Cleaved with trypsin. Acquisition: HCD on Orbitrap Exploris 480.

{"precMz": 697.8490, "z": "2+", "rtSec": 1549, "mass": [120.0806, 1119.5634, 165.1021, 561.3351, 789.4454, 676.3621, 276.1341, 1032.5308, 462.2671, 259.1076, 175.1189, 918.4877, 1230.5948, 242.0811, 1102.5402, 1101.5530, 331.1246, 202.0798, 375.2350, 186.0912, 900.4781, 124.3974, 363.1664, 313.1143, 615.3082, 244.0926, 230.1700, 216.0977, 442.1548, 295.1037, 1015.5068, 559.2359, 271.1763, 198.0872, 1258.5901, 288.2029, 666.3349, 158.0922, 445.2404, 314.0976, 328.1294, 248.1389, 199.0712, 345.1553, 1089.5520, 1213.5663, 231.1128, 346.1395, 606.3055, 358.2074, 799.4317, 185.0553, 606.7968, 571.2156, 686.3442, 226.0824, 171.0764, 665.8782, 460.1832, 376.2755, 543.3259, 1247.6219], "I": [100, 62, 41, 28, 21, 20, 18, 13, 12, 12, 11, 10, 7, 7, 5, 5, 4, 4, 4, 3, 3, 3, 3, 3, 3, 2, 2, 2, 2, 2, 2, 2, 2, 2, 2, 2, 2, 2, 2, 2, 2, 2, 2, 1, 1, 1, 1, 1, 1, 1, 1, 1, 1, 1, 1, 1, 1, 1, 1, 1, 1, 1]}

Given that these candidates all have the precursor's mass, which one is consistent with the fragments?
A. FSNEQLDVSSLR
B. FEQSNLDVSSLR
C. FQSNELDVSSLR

Choice C, FQSNELDVSSLR.

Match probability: 99%
Peak identities:
120.0806  imm(F)
1119.5634  y10
561.3351  y5
789.4454  y7
676.3621  y6
276.1341  b2
1032.5308  y9
462.2671  y4
259.1076  b2-NH3
175.1189  y1
918.4877  y8
1230.5948  y11-NH3
1102.5402  y10-NH3
1101.5530  y10-H2O
331.1246  int. SNE
375.2350  y3
900.4781  y8-H2O
363.1664  b3
313.1143  int. SNE-H2O
615.3082  y11-H2O^2+
244.0926  int. NE
216.0977  int. QS
1015.5068  y9-NH3
271.1763  y2-NH3
198.0872  int. QS-H2O
288.2029  y2
158.0922  y1-NH3
445.2404  y4-NH3
248.1389  a2
345.1553  b3-H2O
346.1395  b3-NH3
358.2074  y3-NH3
226.0824  int. NE-H2O
460.1832  b4-NH3
543.3259  y5-H2O
1247.6219  y11